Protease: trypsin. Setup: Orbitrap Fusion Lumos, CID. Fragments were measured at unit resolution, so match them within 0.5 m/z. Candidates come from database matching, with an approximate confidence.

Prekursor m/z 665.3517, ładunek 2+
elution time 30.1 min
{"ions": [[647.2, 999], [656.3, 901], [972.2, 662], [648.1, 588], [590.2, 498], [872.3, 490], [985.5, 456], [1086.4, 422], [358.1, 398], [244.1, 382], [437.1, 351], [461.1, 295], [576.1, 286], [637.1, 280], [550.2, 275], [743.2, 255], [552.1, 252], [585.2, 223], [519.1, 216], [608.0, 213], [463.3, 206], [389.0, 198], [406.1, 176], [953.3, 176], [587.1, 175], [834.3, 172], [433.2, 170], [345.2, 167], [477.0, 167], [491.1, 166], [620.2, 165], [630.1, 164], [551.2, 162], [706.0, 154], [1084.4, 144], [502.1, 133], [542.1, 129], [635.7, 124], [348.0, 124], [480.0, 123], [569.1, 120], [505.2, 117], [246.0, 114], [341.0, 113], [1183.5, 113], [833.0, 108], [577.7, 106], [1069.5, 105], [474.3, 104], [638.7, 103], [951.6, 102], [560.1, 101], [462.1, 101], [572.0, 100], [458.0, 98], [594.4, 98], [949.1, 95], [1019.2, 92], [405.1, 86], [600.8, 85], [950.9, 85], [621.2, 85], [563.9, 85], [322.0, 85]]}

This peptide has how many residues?
It contains 13 residues.

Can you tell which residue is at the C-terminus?
K = lysine.

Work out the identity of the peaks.
244.1 y2; 246.0 b3; 345.2 b4; 358.1 y3; 437.1 y8^2+; 458.0 b5; 585.2 y5; 587.1 b6; 743.2 y7; 872.3 y8; 985.5 y9; 1069.5 b11-17; 1084.4 y10; 1086.4 b11; 1183.5 b12

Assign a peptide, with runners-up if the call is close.
SSAVLESANLNPK
Est. probability: 99%
Next best: none close

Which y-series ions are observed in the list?
y2, y3, y5, y7, y8, y9 and y10.

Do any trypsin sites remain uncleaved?
Count: 0.

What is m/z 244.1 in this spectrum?
m/z 244.1 is due to y2, that is, the last 2 residues (PK), charge 1+.